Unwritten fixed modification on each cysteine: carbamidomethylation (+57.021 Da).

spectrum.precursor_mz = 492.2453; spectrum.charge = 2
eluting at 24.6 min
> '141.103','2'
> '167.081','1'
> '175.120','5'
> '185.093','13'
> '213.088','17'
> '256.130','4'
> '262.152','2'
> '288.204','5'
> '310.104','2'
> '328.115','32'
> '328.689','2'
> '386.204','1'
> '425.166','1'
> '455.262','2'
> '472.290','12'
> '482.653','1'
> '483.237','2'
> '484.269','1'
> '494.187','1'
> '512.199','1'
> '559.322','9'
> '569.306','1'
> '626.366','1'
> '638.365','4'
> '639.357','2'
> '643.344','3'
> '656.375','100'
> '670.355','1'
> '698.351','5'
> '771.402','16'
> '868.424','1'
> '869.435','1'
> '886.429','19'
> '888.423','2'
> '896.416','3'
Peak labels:
- y6, 656.38
- b3, 328.12
- y8, 886.43
- b2, 213.09
- y7, 771.40
- a2, 185.09
- y4, 472.29
- y5, 559.32
- y1, 175.12
- y6-H2O, 638.37
- y4-NH3, 455.26
- y6++, 328.69
- p-H2O++, 483.24
- y2, 262.15
- b3-H2O, 310.10
- b5, 512.20
- b4, 425.17
- y8-H2O, 868.42
- b5-H2O, 494.19
- y7++, 386.20
Best hit: PDDPSPLSR
P(correct): 99%
Mods: none | Precursor error: +4.1 ppm | Backbone bonds with an ion: 7 of 8 | Source protein: N-acetylgalactosaminyltransferase 7 (GALNT7, Q86SF2) | Protein positions: 32-40 | Species: Homo sapiens

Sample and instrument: Organism(s): Homo sapiens. Digestion enzyme: trypsin. Ions fragmented via HCD.